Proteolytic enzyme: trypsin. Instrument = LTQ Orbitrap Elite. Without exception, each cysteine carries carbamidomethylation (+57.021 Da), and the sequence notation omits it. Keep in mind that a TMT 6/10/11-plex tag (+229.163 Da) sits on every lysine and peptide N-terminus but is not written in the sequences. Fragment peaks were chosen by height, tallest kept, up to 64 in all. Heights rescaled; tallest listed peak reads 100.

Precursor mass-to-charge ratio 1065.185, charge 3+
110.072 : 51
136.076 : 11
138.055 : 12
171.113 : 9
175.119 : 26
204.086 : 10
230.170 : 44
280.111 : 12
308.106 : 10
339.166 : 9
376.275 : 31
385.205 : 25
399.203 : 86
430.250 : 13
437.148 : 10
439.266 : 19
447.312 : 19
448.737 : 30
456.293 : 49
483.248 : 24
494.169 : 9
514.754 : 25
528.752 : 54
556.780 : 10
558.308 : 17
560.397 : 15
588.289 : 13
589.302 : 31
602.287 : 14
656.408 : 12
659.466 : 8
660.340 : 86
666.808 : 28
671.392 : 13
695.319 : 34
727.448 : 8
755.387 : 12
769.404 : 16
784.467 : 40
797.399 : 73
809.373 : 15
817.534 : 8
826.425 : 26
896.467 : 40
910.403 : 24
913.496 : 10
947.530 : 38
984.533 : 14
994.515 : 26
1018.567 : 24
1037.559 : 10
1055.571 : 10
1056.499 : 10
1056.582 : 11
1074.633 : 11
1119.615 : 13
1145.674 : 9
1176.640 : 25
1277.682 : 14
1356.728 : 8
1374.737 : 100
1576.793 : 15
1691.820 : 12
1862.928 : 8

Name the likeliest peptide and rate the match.
ETEAHVCFEGLDSDPTGTAYGASIPLAR
Confidence: confident, 99%

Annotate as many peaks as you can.
110.072 = H immonium, 136.076 = Y immonium, 171.113 = internal GL, 175.119 = y1+, 230.170 = whole tag, 280.111 = internal CF-CO, 308.106 = internal CF, 399.203 = b5++, 437.148 = internal CFE, 439.266 = y4-NH3+, 448.737 = b6++, 456.293 = y4+, 494.169 = internal CFEG, 528.752 = b7++, 589.302 = b3+, 602.287 = b8++, 656.408 = y6+, 660.340 = b4+, 666.808 = b9++, 695.319 = b10++, 727.448 = y7+, 769.404 = a5+, 784.467 = y8+, 797.399 = b5+, 809.373 = b12++, 896.467 = b6+, 910.403 = b14++, 947.530 = y9+, 1018.567 = y10+, 1056.499 = b7+, 1119.615 = y11+, 1176.640 = y12+, 1277.682 = y13+, 1356.728 = y14-H2O+, 1374.737 = y14+, 1576.793 = y16+, 1691.820 = y17+

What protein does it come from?
Sulfite oxidase, mitochondrial (Suox, Q07116), residues 312 to 339.

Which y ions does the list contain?
y1, y4, y6, y7, y8, y9, y10, y11, y12, y13, y14, y16 and y17.

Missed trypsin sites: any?
None present.